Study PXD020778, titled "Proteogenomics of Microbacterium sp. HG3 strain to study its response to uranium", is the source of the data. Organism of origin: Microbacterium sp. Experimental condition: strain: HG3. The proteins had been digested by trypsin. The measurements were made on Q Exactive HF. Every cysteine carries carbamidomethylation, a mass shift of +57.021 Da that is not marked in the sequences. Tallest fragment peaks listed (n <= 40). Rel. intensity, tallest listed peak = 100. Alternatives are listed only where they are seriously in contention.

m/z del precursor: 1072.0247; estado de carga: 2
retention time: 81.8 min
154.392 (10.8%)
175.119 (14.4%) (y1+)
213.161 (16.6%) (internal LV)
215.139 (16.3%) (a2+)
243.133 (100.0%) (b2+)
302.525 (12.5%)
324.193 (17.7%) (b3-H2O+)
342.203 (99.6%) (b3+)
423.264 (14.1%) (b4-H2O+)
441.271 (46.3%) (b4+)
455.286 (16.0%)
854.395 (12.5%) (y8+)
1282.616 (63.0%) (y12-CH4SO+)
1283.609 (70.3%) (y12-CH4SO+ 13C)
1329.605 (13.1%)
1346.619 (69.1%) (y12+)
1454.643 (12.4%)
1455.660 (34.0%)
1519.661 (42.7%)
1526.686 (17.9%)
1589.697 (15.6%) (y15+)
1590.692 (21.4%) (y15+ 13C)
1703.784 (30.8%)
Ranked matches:
#1 ELVVLAGDPM(ox)FTGYETTGAR - high
Chemical formula: C94H147N23O32S
Theoretical neutral mass: 2142.0303 Da
Share of listed intensity explained: 75%
Bonds covered: 7 of 19
Stretches of unproven order: E1-L2, A6-D8, P9-T12, G13-A19